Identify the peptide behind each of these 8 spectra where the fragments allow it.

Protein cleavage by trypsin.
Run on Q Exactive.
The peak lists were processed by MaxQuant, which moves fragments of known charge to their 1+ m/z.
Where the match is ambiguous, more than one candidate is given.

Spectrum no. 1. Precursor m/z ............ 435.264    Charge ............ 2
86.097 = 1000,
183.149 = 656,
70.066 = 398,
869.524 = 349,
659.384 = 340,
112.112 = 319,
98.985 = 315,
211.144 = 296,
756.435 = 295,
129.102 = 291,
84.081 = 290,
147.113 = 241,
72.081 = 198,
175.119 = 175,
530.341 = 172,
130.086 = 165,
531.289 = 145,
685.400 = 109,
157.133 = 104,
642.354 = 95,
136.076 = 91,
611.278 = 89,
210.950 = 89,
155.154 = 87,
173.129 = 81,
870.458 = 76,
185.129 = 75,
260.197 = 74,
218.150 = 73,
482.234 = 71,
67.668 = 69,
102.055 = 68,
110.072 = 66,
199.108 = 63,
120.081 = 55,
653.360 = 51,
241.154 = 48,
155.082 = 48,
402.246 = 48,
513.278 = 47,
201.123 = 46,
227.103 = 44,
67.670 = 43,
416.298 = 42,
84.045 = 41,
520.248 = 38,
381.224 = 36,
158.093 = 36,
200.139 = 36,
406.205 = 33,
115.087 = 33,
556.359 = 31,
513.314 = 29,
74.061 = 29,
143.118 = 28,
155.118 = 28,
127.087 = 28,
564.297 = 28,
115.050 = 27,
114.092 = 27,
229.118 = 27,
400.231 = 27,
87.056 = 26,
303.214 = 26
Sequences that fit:
#1 (+26)-LAENLRK - 0.35
#2 something unlisted - 0.65
Measured neutral mass: 868.513 Da
Matched peaks:
  84.045 E-H2O immonium
  84.081 K-NH3 immonium
  86.097 L/I immonium
  87.056 N immonium
  102.055 E immonium
  112.112 a_1
  129.102 y_1-H2O
  130.086 y_1-NH3
  147.113 y_1
  183.149 a_2
  211.144 b_2
  303.214 y_2
  416.298 y_3
  513.278 int. ENLR
  513.314 y_4-NH3
  530.341 y_4
  642.354 y_5-NH3
  659.384 y_5
  869.524 p

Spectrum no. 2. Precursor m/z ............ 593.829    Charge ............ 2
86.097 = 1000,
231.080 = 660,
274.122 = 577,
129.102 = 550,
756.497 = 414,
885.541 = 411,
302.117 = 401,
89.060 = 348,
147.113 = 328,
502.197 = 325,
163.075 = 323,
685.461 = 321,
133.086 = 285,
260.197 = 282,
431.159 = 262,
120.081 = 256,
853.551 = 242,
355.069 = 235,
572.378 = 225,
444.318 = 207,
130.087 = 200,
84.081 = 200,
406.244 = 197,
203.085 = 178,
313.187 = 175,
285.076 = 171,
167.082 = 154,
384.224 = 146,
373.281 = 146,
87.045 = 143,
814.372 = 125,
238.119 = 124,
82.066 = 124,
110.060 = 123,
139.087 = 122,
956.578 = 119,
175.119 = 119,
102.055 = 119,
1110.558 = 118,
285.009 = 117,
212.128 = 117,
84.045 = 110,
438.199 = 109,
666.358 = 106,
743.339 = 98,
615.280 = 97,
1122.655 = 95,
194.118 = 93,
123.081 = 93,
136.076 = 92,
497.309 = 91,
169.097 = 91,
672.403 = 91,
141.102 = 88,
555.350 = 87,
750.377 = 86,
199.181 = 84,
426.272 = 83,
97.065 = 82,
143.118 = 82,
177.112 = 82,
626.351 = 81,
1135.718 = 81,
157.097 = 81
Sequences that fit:
#1 (ac)-MGAEAIQALLK - 0.90
Elemental formula: C52H91N13O16S
Calculated monoisotopic mass: 1185.6427 Da
Measured neutral mass: 1185.643 Da
Matched peaks:
  84.045 E-H2O immonium
  84.081 K-NH3 immonium
  86.097 L/I immonium
  102.055 E immonium
  129.102 y_1-H2O
  130.087 y_1-NH3
  147.113 y_1
  203.085 a_2
  231.080 b_2
  260.197 y_2
  274.122 a_3
  302.117 b_3
  313.187 int. AIQ
  373.281 y_3
  384.224 int. AIQA
  426.272 int. IQAL
  431.159 b_4
  444.318 y_4
  502.197 b_5
  555.350 y_5-NH3
  572.378 y_5
  615.280 b_6
  685.461 y_6
  743.339 b_7
  756.497 y_7
  814.372 b_8
  885.541 y_8
  956.578 y_9

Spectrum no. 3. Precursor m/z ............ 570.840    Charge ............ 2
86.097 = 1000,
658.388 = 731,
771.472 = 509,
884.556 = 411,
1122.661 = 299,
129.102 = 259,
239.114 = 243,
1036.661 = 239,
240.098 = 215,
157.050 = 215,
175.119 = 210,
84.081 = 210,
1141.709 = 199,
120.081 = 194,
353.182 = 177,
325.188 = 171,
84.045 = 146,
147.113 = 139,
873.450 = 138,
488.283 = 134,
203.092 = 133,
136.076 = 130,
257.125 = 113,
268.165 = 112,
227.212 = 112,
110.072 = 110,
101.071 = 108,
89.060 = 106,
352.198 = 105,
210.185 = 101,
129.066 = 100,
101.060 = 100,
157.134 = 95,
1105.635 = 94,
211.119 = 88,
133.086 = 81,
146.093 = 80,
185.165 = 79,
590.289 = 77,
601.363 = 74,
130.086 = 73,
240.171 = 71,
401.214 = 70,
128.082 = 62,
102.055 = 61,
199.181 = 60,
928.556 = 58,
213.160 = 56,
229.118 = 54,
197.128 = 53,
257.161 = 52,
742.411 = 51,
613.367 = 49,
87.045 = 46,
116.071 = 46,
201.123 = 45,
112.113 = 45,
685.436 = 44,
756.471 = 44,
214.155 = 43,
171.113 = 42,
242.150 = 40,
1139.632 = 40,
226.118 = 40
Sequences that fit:
#1 QQIIGLAE(me)VR - 0.85
#2 something unlisted - 0.15
Elemental formula: C50H89N15O15
Calculated monoisotopic mass: 1139.6663 Da
Measured neutral mass: 1139.665 Da
Matched peaks:
  84.045 Q-NH3 immonium
  86.097 L/I immonium
  101.071 a_1
  171.113 int. IG
  175.119 y_1
  214.155 int. QI-CO
  239.114 b_2-H2O
  240.098 b_2-NH3
  242.150 int. QI
  257.125 b_2
  257.161 y_2-NH3
  352.198 b_3-H2O
  353.182 b_3-NH3
  488.283 y_4
  601.363 y_5
  658.388 y_6
  771.472 y_7
  884.556 y_8

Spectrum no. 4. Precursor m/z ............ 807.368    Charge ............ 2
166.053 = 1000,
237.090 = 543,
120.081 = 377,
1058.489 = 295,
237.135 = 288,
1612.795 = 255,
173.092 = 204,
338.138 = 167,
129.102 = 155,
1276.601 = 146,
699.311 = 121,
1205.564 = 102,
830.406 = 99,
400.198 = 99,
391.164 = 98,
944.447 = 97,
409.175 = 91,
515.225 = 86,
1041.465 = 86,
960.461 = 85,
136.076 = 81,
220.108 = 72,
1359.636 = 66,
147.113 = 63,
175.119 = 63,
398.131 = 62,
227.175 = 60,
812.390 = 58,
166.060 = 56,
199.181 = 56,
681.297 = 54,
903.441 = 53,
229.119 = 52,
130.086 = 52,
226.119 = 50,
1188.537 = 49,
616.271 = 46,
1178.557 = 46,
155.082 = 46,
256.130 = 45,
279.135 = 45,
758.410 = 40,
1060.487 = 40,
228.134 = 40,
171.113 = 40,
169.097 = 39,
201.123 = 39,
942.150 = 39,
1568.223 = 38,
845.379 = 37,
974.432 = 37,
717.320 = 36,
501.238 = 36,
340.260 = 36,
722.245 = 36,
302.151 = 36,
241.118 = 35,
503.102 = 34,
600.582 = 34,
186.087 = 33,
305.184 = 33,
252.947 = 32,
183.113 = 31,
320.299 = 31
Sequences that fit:
#1 VHYDTTLNGGFATAM(ox) - 0.99
Elemental formula: C70H104N18O24S
Calculated monoisotopic mass: 1612.7192 Da
Measured neutral mass: 1612.721 Da
Matched peaks:
  120.081 F immonium
  136.076 Y immonium
  166.053 y_1
  173.092 y_2-CH4SO
  228.134 int. LN
  237.090 y_2
  237.135 b_2
  338.138 y_3
  391.164 y_4-H2O
  400.198 b_3
  409.175 y_4
  501.238 b_9²⁺
  515.225 b_4
  616.271 b_5
  699.311 b_6-H2O
  717.320 b_6
  812.390 b_7-H2O
  830.406 b_7
  944.447 b_8
  1041.465 b_10-NH3
  1058.489 b_10
  1188.537 b_11-NH3
  1205.564 b_11
  1276.601 b_12
  1359.636 b_13-H2O

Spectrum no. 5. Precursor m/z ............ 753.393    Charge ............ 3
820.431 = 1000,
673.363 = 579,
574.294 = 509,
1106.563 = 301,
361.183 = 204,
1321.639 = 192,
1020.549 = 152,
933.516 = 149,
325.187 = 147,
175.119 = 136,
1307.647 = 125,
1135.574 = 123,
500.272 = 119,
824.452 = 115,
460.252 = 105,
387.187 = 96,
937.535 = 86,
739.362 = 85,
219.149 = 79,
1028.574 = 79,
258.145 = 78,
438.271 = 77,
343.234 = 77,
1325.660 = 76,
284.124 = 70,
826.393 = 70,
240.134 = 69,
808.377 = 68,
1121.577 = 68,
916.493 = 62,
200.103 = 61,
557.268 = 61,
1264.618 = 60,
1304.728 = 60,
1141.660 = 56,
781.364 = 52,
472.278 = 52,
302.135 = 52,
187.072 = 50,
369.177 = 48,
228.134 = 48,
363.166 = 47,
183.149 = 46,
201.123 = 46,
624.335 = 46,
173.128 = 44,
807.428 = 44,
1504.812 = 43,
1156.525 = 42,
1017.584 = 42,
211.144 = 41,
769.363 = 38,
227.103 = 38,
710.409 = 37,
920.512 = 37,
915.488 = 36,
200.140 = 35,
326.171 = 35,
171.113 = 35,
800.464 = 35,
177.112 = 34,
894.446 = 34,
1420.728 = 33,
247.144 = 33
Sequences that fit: no peptide assigned
Measured neutral mass: 2257.157 Da

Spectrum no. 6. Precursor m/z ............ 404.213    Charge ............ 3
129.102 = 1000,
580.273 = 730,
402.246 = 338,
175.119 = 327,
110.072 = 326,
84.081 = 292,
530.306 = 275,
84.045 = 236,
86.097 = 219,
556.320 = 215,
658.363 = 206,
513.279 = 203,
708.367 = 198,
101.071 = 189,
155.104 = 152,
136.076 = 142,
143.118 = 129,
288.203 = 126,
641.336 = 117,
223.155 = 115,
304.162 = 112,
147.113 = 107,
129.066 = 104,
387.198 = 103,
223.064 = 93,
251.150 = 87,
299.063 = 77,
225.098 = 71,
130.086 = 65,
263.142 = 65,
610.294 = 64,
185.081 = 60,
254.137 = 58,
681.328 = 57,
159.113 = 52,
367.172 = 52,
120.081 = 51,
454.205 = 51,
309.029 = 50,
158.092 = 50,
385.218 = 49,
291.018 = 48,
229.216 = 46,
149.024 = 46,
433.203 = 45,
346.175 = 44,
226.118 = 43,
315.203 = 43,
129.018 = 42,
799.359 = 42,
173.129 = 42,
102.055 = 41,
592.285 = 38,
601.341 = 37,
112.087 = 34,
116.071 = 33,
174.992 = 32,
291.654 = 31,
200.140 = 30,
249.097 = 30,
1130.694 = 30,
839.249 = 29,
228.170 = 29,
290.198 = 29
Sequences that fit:
#1 TQHSVGAQNIR - 0.99
Elemental formula: C49H83N19O17
Calculated monoisotopic mass: 1209.6214 Da
Measured neutral mass: 1209.617 Da
Matched peaks:
  84.045 Q-NH3 immonium
  86.097 L/I immonium
  101.071 Q immonium
  110.072 H immonium
  112.087 R-NH3 immonium
  158.092 y_1-NH3
  175.119 y_1
  288.203 y_2
  367.172 b_3
  385.218 y_3-NH3
  402.246 y_3
  454.205 b_4
  513.279 y_4-NH3
  530.306 y_4
  592.285 b_6-H2O
  601.341 y_5
  610.294 b_6
  641.336 y_6-NH3
  658.363 y_6
  681.328 b_7

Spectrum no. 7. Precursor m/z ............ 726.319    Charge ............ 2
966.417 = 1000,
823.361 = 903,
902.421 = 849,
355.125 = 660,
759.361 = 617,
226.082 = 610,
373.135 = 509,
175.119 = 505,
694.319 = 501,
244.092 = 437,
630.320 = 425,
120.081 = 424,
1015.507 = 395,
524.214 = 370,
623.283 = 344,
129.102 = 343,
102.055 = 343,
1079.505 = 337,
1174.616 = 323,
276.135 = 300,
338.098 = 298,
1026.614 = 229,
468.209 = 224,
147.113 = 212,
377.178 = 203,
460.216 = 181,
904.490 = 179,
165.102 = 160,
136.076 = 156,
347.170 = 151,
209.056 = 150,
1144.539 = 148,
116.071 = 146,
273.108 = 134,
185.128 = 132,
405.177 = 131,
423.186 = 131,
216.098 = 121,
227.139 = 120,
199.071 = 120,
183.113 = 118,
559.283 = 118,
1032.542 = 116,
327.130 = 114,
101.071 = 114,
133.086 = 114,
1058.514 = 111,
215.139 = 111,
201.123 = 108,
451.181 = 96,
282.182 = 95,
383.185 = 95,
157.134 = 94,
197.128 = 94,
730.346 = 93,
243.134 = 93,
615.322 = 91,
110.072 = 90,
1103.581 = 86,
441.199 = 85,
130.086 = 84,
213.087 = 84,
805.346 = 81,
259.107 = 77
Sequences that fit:
#1 ENELE(me)EAVM(ox)SDR - 0.90
Elemental formula: C57H94N16O26S
Calculated monoisotopic mass: 1450.6246 Da
Measured neutral mass: 1450.623 Da
Matched peaks:
  102.055 a_1
  175.119 y_1
  215.139 int. EL-CO
  216.098 a_2
  226.082 b_2-H2O
  243.134 int. EL
  244.092 b_2
  273.108 int. E(me)E
  355.125 b_3-H2O
  373.135 b_3
  377.178 y_3
  460.216 y_4-CH4SO
  468.209 b_4-H2O
  524.214 y_4
  559.283 y_5-CH4SO
  623.283 y_5
  630.320 y_6-CH4SO
  694.319 y_6
  759.361 y_7-CH4SO
  805.346 y_7-H2O
  823.361 y_7
  902.421 y_8-CH4SO
  966.417 y_8
  1015.507 y_9-CH4SO
  1079.505 y_9

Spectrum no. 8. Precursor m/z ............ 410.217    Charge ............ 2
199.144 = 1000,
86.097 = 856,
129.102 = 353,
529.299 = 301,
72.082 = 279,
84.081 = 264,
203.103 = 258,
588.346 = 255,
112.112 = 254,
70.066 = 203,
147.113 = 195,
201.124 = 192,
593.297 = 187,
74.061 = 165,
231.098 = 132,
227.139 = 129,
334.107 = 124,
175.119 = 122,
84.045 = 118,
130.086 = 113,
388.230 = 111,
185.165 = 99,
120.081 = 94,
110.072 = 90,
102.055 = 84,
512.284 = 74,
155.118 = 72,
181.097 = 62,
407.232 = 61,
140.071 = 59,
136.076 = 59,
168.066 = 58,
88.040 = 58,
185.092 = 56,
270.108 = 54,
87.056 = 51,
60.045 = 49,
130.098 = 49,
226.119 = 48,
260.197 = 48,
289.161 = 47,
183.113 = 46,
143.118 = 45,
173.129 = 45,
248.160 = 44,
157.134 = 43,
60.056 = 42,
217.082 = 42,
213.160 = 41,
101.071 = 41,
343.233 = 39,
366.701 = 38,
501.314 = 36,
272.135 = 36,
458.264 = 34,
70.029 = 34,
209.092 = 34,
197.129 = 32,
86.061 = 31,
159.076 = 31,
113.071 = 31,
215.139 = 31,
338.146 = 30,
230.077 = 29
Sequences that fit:
#1 (+26)-SLADM(ox)IK - 0.45
#2 something unlisted - 0.55
Measured neutral mass: 818.419 Da
Matched peaks:
  60.045 S immonium
  84.081 K-NH3 immonium
  86.061 a_1
  86.097 L/I immonium
  88.040 D immonium
  129.102 y_1-H2O
  130.086 y_1-NH3
  147.113 y_1
  199.144 a_2
  227.139 b_2
  260.197 y_2
  334.107 int. ADM(ox)
  343.233 y_3-CH4SO
  407.232 y_3
  458.264 y_4-CH4SO
  529.299 y_5-CH4SO
  593.297 y_5